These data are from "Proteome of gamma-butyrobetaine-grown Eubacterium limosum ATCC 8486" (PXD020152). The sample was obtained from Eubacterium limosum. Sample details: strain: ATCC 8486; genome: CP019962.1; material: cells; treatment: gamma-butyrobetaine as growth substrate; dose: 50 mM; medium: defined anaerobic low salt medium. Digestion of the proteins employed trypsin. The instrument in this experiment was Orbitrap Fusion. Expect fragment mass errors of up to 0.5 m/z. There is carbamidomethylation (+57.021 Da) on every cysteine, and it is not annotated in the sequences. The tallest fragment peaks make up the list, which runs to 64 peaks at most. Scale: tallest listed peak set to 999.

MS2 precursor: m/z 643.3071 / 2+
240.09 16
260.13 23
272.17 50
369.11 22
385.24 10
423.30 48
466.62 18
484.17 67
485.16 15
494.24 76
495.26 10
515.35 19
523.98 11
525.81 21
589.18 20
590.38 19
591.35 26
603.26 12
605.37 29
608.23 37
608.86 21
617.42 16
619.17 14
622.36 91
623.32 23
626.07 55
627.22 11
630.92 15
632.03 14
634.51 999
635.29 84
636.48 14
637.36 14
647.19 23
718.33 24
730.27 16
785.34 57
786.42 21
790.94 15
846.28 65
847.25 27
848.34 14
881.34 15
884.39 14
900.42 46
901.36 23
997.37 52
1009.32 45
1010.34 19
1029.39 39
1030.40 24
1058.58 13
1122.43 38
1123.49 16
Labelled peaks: 260.13 (y2) | 369.11 (b3-NH3) | 423.30 (y3) | 484.17 (b4-NH3) | 485.16 (b4-NH3 isotope) | 494.24 (y4) | 495.26 (y4 isotope) | 605.37 (y5-NH3) | 622.36 (y5) | 623.32 (y5 isotope) | 634.51 (prec-H2O++) | 647.19 (b5-NH3) | 785.34 (y6) | 786.42 (y6 isotope) | 846.28 (b7-NH3) | 847.25 (b7-NH3 isotope) | 900.42 (y7) | 901.36 (y7 isotope) | 1009.32 (b8-NH3) | 1010.34 (b8-NH3 isotope) | 1029.39 (y8) | 1030.40 (y8 isotope) | 1122.43 (b9-NH3) | 1123.49 (b9-NH3 isotope)
Likeliest peptide: QQEDYQAYIK 0.99
PTMs: none
Precursor mass error: +0.8 ppm
Explained intensity: 73%
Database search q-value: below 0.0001
Order not shown by the fragments: I9-K10